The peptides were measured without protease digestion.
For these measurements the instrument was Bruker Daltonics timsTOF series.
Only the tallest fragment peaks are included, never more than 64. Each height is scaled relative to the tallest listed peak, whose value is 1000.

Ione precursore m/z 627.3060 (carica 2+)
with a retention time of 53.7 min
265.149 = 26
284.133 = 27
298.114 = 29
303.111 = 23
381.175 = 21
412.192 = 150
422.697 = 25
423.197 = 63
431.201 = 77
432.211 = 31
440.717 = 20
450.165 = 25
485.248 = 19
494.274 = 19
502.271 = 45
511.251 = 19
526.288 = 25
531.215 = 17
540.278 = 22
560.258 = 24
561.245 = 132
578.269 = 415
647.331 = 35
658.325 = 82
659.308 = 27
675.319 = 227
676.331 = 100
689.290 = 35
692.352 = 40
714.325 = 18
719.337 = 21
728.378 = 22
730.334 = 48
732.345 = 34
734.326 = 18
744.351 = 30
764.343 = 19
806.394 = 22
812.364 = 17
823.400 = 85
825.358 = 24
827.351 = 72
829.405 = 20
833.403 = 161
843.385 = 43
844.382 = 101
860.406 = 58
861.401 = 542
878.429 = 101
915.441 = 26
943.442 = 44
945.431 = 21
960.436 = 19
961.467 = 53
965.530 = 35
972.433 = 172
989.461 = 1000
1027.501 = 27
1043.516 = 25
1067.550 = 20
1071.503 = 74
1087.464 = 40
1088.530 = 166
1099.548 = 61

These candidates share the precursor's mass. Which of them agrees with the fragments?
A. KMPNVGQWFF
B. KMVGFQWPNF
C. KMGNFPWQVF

C, i.e. KMGNFPWQVF. b and y ions that find a matching peak: 1 for A, 1 for B and 9 for C.

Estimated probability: 99%
Labelled peaks:
- y2, 265.15
- int. PW, 284.13
- int. MGN, 303.11
- int. PWQ, 412.19
- b7-NH3++, 422.70
- b4, 431.20
- b4 M+1, 432.21
- b5-H2O, 560.26
- b5-NH3, 561.25
- b5, 578.27
- a6, 647.33
- y5-NH3, 659.31
- b6, 675.32
- y5, 676.33
- y6-NH3, 806.39
- y6, 823.40
- a7, 833.40
- b7-H2O, 843.39
- b7-NH3, 844.38
- b7, 861.40
- a8, 961.47
- b8-NH3, 972.43
- b8, 989.46
- b9-NH3, 1071.50
- b9, 1088.53